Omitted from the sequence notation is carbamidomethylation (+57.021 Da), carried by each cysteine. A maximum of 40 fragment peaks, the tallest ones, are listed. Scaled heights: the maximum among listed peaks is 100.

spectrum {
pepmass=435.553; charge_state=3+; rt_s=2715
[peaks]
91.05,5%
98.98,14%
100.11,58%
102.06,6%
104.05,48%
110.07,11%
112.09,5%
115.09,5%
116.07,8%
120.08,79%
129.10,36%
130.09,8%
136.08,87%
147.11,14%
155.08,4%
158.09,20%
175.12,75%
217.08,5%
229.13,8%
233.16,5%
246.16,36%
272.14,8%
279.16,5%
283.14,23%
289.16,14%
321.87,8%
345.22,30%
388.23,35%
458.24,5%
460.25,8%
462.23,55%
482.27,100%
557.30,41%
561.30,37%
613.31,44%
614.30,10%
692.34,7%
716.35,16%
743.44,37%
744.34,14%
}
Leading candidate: RLPDMMVSEAR - high
Formula: C53H93N17O17S2
Explained intensity: 43%
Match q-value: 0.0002
Peak labels:
102.06 imm E
104.05 imm M
112.09 imm R-NH3
158.09 y1-NH3
175.12 y1
217.08 int SE
229.13 y2-NH3
246.16 y2
462.23 y4
482.27 b4
561.30 y5
613.31 b5
692.34 y6

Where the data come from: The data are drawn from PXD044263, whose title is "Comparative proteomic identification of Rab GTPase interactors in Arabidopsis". Sample from Arabidopsis thaliana. Conditions of this sample: strain: Col-0; material: roots; treatment: naphthyl acetic acid; dose: 5 µM; time: 3 days after treatment (17 days growth); medium: 0.3x Murashige and Skoog, 1% sucrose, liquid; extract: anti-GFP co-immunoprecipitation of crosslinked microsomes. Proteins were subjected to digestion with trypsin. These spectra were measured on Q Exactive.